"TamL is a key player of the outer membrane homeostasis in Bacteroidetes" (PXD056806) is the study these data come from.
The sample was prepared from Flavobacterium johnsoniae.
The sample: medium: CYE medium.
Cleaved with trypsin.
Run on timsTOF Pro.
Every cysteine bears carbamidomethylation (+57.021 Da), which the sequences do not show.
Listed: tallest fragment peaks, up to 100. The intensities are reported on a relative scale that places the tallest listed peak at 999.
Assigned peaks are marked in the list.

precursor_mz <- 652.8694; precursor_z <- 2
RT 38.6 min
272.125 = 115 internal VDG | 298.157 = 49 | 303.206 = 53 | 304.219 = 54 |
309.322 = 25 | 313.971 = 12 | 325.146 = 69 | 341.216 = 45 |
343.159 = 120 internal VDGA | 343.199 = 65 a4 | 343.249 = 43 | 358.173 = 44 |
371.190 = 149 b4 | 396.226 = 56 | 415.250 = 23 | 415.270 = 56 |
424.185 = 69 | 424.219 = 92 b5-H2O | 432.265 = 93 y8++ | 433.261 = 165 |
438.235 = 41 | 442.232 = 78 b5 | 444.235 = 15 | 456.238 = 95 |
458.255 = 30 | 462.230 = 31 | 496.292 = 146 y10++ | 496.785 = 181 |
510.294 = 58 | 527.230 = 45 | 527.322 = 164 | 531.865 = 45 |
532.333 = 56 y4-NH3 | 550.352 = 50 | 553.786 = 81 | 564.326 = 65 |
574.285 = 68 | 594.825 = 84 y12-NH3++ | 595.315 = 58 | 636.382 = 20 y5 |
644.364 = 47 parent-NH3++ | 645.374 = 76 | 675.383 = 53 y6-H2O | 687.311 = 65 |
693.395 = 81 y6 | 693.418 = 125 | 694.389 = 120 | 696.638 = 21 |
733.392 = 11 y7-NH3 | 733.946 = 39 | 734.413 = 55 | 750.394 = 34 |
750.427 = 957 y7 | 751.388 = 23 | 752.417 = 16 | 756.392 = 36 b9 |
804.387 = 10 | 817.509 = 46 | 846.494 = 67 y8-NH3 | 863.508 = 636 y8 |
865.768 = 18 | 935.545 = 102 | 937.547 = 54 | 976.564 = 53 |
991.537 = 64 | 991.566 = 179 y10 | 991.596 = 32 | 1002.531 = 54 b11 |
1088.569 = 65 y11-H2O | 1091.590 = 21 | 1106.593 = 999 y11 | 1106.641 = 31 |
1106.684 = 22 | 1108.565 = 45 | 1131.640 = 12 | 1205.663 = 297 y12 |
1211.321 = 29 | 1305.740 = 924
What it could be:
  VVDGALGGSFVKR 0.99
Mods: none; Chemical formula: C58H97N17O17; Share of listed intensity explained: 54%; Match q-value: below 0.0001; Residues whose order the peaks leave open: F10-V11, K12-R13